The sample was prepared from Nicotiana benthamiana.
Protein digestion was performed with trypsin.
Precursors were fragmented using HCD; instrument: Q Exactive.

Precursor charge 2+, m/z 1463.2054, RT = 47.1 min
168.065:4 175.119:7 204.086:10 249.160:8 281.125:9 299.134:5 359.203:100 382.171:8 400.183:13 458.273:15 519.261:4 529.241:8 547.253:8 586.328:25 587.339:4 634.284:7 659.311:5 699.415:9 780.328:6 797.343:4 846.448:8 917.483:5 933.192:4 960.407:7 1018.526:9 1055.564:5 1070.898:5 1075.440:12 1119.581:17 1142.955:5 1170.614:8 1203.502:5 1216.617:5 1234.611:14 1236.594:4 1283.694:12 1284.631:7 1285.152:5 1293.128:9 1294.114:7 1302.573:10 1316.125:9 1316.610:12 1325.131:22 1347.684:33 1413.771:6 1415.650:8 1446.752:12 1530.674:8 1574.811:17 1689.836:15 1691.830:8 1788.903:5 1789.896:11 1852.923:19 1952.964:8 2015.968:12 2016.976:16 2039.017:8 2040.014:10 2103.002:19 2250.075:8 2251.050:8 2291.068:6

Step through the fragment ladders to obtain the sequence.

Precursor m/z 1463.2054 at 2+ works out to 2924.396 Da neutral mass.

Here is the y series, read from the C-terminus and starting from water plus a proton (19.018):
y1 175.119: +156.101 = R
y3 359.203: +184.084 = possibly P + S (order not shown)
y4 458.273: +99.070 = V
y ion 586.328: +128.055 = possibly Q, or A + G (order not shown)
y ion 699.415: +113.087 = L/I
y ion 846.448: +147.033 = M(+15.99)
y ion 917.483: +71.035 = A
y ion 1018.526: +101.043 = T
y ion 1119.581: +101.055 = T
y ion 1234.611: +115.030 = D
y ion 1347.684: +113.073 = L/I
y ion 1446.752: +99.068 = V
y ion 1574.811: +128.059 = Q
y ion 1689.836: +115.025 = D
y ion 2015.968: +326.132 = perhaps Y + Y
y ion 2103.002: +87.034 = S
y ion 2250.075: +147.073 = F
Spacing between the final y ion and MH+: 675.33 = a gap, left open

Partial sequence: <675.33>FS<326.132>DQVLDTTAM(ox)L<128.055>V<184.084>R. L is written for L/I.

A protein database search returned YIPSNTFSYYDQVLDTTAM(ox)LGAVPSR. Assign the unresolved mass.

YIPSNT weighs 675.323, for the gap of 675.33.
YY weighs 326.127, for the gap of 326.132.
GA weighs 128.059, for the gap of 128.055.
PS weighs 184.085, for the gap of 184.084.
Total: 2924.390 Da calculated, 2924.396 Da from the precursor.

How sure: firm, 99%
What each peak is: 359.203 (y3) | 1347.684 (y13) | 586.328 (y6) | 1325.131 (y24²⁺) | 1852.923 (y17) | 2103.002 (y19) | 1119.581 (y11) | 1574.811 (y15) | 2016.976 (y18+i) | 1689.836 (y16) | 458.273 (y4) | 1234.611 (y12) | 400.183 (PSNT internal) | 1316.610 (y24-NH3²⁺) | 1446.752 (y14) | 1283.694 (y13-CH4SO) | 2015.968 (y18) | 1789.896 (y17-CH4SO+i) | 1316.125 (y24-H2O²⁺) | 699.415 (y7) | 1018.526 (y10) | 1293.128 (y24-CH4SO²⁺) | 281.125 (PSN-H2O internal) | 2250.075 (y20) | 846.448 (y8) | 547.253 (PSNTF internal) | 249.160 (a2) | 1170.614 (y12-CH4SO) | 634.284 (PSNTFS internal) | 175.119 (y1) | 1788.903 (y17-CH4SO) | 659.311 (b6-NH3) | 917.483 (y9) | 299.134 (PSN internal) | 1216.617 (y12-H2O)